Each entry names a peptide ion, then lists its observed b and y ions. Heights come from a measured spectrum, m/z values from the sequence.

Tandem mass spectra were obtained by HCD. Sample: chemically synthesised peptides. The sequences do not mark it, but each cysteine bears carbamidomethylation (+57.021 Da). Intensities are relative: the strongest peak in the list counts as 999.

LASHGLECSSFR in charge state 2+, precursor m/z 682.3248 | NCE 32
175.119;74 "y1+"
185.128;82 "b2+"
322.187;15 "y2+"
409.219;95 "y3+"
466.241;50 "b5+"
496.251;14 "y4+"
546.748;669 "y9++"
579.325;36 "b6+"
590.264;342 "y10++"
625.783;219 "y11++"
656.282;114 "y5+"
708.367;17 "b7+"
785.325;225 "y6+"
898.409;187 "y7+"
955.430;999 "y8+"
1092.489;97 "y9+"
1179.521;91 "y10+"
1250.558;16 "y11+"

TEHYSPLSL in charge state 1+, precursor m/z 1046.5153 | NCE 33
368.156;999 "b3+"
429.271;125 "y4+"
516.303;78 "y5+"
531.220;371 "b4+"
618.252;451 "b5+"
816.425;95 "y7+"
828.389;74 "b7+"

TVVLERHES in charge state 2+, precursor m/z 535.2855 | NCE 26
106.050;4 "y1+"
201.123;614 "b2+"
235.092;32 "y2+"
300.192;193 "b3+"
372.151;38 "y3+"
385.693;55 "y6++"
413.276;31 "b4+"
418.243;73 "b7++"
435.227;689 "y7++"
482.764;337 "b8++"
484.762;106 "y8++"
528.253;112 "y4+"
542.318;9 "b5+"
657.295;243 "y5+"
698.420;46 "b6+"
770.379;532 "y6+"
835.478;106 "b7+"
869.448;999 "y7+"
968.516;12 "y8+"

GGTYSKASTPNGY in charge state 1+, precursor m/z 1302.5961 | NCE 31
216.098;107 "b3+"
379.161;82 "b4+"
450.198;391 "y4+"
466.193;223 "b5+"
551.246;137 "y5+"
594.288;233 "b6+"
665.325;999 "b7+"
752.357;345 "b8+"
837.410;207 "y8+"
853.405;622 "b9+"
924.442;148 "y9+"
1064.501;41 "b11+"

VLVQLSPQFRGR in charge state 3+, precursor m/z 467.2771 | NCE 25
175.119;3 "y1+"
213.160;225 "b2+"
232.140;1 "y2+"
268.159;1 "y4++"
312.228;23 "b3+"
380.714;36 "y6++"
424.230;113 "y7++"
440.287;7 "b4+"
480.772;303 "y8++"
544.802;539 "y9++"
553.371;3 "b5+"
594.336;999 "y10++"
650.878;131 "y11++"
760.421;5 "y6+"
847.453;3 "y7+"
960.537;2 "y8+"

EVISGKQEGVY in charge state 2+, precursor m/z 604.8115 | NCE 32
182.081;999 "y1+"
229.118;855 "b2+"
281.150;85 "y2+"
338.171;8 "y3+"
342.202;71 "b3+"
429.234;44 "b4+"
467.214;9 "y4+"
486.256;12 "b5+"
490.756;8 "y9++"
540.290;40 "y10++"
595.272;65 "y5+"
614.351;16 "b6+"
723.367;65 "y6+"
742.409;41 "b7+"
780.389;214 "y7+"
867.421;522 "y8+"
871.452;35 "b8+"
928.473;151 "b9+"
980.505;246 "y9+"
1027.542;34 "b10+"
1079.573;7 "y10+"

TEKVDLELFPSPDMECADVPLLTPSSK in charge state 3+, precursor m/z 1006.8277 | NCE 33
147.113;46 "y1+"
231.098;31 "b2+"
234.145;79 "y2+"
321.177;77 "y3+"
359.193;37 "b3+"
418.230;999 "y4+"
421.753;98 "y8++"
458.261;62 "b4+"
519.277;357 "y5+"
573.288;67 "b5+"
632.361;160 "y6+"
686.372;73 "b6+"
745.445;52 "y7+"
815.415;99 "b7+"
842.498;846 "y8+"
880.416;82 "y16++"
923.932;21 "y17++"
928.499;171 "b8+"
941.567;116 "y9+"
972.458;48 "y18++"
1045.992;35 "y19++"
1056.594;144 "y10+"
1075.567;233 "b9+"
1127.631;112 "y11+"
1259.652;49 "b11+"
1287.661;112 "y12+"
1416.704;45 "y13+"
1547.744;20 "y14+"
1662.771;11 "y15+"
1759.824;18 "y16+"

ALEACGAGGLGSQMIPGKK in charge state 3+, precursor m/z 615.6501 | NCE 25
147.113;46 "y1+"
185.128;318 "b2+"
314.171;104 "b3+"
385.208;23 "b4+"
429.282;197 "y4+"
542.366;31 "y5+"
586.826;127 "y12++"
622.345;40 "y13++"
650.856;276 "y14++"
730.871;380 "y15++"
766.390;614 "y16++"
830.911;999 "y17++"
887.453;29 "y18++"
945.519;36 "y9+"